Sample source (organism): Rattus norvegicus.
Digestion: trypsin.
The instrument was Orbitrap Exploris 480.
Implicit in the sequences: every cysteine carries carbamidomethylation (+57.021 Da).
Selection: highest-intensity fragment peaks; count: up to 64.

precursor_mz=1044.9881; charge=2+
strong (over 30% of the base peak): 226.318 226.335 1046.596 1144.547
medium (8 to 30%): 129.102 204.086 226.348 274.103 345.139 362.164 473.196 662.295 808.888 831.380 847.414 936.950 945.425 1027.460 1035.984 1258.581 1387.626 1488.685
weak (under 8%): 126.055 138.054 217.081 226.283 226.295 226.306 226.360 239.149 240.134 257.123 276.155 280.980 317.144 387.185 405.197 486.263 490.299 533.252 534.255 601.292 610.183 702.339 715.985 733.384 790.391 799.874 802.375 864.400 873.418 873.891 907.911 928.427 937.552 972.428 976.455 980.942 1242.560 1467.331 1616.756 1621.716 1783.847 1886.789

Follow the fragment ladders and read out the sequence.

A neutral mass of 2087.962 Da follows from the precursor at m/z 1044.9881 with charge 2+.

From a start of water plus a proton (19.018), the y ions read from the C-terminal end:
y2 276.155: +257.137 = tentatively E + K, or R + T, order unknown
y3 405.197: +129.042 = E
y4 533.252: +128.055 = Q
y5 662.295: +129.043 = E
y6 790.391: +128.096 = K
y7 847.414: +57.023 = G
y8 976.455: +129.041 = E
y10 1144.547: +168.092 = tentatively A + P, order unknown
y11 1258.581: +114.034 = N
y12 1387.626: +129.045 = E
y13 1488.685: +101.059 = T
Final y -> MH+: 600.28 = residues not identified by this step

The b ions, taken from the N-terminus, build up from a proton (1.007):
b2 217.081: +216.074 = tentatively D + T, or E + S, order unknown
b3 274.103: +57.022 = G
b4 345.139: +71.036 = A
b5 473.196: +128.057 = Q
b6 601.292: +128.096 = K
b7 702.339: +101.047 = T
b8 831.380: +129.041 = E
b9 945.425: +114.045 = N
b ion 1242.560: +297.135 = residues not identified by this step

Combined: <gap 216.074>GAQKTEN<gap 168.092>EGKEQE<gap 257.137>. These steps give only the mass of each gap.

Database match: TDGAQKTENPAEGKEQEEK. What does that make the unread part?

- TD: calculated 216.075, observed 216.074
- PA: calculated 168.090, observed 168.092
- EK: calculated 257.138, observed 257.137
Total: 2087.961 Da calculated, 2087.962 Da from the precursor.

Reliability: secure
Matched peaks: 129.102 -> y1-H2O, 217.081 -> b2, 257.123 -> int(GAQ), 274.103 -> b3, 276.155 -> y2, 317.144 -> a4, 345.139 -> b4, 387.185 -> y3-H2O, 405.197 -> y3, 473.196 -> b5, 533.252 -> y4, 601.292 -> b6, 662.295 -> y5, 702.339 -> b7, 790.391 -> y6, 808.888 -> y14(2+), 831.380 -> b8, 847.414 -> y7, 864.400 -> y15-NH3(2+), 928.427 -> y17-NH3(2+), 936.950 -> y17(2+), 945.425 -> b9, 976.455 -> y8, 1035.984 -> parent-H2O(2+), 1144.547 -> y10, 1242.560 -> b12, 1258.581 -> y11, 1387.626 -> y12, 1488.685 -> y13, 1616.756 -> y14